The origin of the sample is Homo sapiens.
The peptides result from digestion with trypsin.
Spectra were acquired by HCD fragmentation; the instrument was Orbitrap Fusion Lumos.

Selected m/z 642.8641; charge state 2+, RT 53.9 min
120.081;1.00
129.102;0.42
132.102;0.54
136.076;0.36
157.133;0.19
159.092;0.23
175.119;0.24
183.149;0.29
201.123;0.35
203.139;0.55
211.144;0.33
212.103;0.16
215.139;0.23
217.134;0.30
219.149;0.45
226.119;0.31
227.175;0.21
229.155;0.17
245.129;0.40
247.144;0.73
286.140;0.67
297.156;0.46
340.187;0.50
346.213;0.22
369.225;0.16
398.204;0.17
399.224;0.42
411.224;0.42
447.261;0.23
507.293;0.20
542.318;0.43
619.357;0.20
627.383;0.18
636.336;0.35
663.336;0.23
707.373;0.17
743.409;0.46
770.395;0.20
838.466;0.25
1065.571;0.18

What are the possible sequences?
VFVTPQAPLEAI - 0.99

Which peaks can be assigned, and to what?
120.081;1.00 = immonium F
129.102;0.42 = unknown
132.102;0.54 = y1+
136.076;0.36 = unknown
157.133;0.19 = unknown
159.092;0.23 = unknown
175.119;0.24 = unknown
183.149;0.29 = unknown
201.123;0.35 = unknown
203.139;0.55 = y2+
211.144;0.33 = unknown
212.103;0.16 = unknown
215.139;0.23 = unknown
217.134;0.30 = unknown
219.149;0.45 = a2+
226.119;0.31 = unknown
227.175;0.21 = unknown
229.155;0.17 = unknown
245.129;0.40 = unknown
247.144;0.73 = b2+
286.140;0.67 = unknown
297.156;0.46 = int. PQA
340.187;0.50 = int. PLE
346.213;0.22 = b3+
369.225;0.16 = unknown
398.204;0.17 = int. TPQA
399.224;0.42 = unknown
411.224;0.42 = int. APLE
447.261;0.23 = b4+
507.293;0.20 = int. PQAPL
542.318;0.43 = y5+
619.357;0.20 = unknown
627.383;0.18 = unknown
636.336;0.35 = int. PQAPLE
663.336;0.23 = unknown
707.373;0.17 = unknown
743.409;0.46 = b7+
770.395;0.20 = unknown
838.466;0.25 = y8+
1065.571;0.18 = b10-NH3+

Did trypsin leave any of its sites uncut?
No.

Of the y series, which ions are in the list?
y1, y2, y5 and y8.

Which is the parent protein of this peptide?
E3 ubiquitin-protein ligase RNF213 (RNF213, Q63HN8), residues 1948 to 1959.